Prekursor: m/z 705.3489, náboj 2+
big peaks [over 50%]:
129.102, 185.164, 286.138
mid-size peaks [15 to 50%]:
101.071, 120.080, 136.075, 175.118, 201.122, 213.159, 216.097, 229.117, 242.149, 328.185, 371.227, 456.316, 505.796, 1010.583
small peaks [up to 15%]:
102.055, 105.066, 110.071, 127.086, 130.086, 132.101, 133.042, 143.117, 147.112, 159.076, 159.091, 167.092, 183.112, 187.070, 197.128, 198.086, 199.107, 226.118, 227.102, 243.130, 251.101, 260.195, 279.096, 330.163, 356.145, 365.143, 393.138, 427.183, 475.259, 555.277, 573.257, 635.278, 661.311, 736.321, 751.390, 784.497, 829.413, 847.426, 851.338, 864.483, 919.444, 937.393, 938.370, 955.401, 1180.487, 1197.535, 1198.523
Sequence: VLDYNKNTDSQL (90%)
Modifications: none
Chemical formula: C60H96N16O23
Theoretical neutral mass: 1408.6834 Da
Error: -0.1 ppm
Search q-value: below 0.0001
Taxon: Phaeodactylum tricornutum
Precursor neutral mass: 1408.683 Da
Residues whose order the peaks leave open: V1-L2, N5-N7, T8-Q11
Fragment matches:
101.071: imm. Q
132.101: y1
136.075: imm. Y
185.164: a2
213.159: b2
242.149: y2-18
243.130: y2-17
328.185: b3
330.163: y3-17
393.138: int DYN
829.413: b7-18
847.426: b7
919.444: y8
1197.535: y10

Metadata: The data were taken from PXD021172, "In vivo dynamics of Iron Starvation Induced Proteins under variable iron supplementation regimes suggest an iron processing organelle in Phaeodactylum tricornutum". The specimen is from Phaeodactylum tricornutum. Conditions of this sample: material: cells. For digestion, trypsin was used. Which instrument? Q Exactive Plus.